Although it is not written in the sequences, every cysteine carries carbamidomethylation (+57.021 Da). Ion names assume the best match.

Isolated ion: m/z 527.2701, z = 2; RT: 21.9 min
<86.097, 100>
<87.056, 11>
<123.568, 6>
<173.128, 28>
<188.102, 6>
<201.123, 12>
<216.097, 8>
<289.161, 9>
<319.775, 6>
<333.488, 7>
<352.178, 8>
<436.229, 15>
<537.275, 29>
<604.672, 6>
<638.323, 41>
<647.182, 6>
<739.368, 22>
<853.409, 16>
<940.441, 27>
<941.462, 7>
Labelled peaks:
- y3, 289.161
- y4, 436.229
- y5, 537.275
- y6, 638.323
- y7, 739.368
- y8, 853.409
- y9, 940.441
- b2, 201.123
- a2, 173.128
- int(NT-CO), 188.102
- int(NT), 216.097
- imm L/I, 86.097
- imm N, 87.056
Top candidate: ISNTTTFGGR (very strong, 99%)
Modifications: none; Theoretical neutral mass: 1052.5251 Da; Intensity explained: 88%; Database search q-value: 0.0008; Order not shown by the fragments: G8-R10

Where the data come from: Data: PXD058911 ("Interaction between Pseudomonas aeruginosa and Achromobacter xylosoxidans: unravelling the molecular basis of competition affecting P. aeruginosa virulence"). The study covers Pseudomonas aeruginosa and Achromobacter xylosoxidans. Proteolysis: trypsin. Instrument = Q Exactive HF.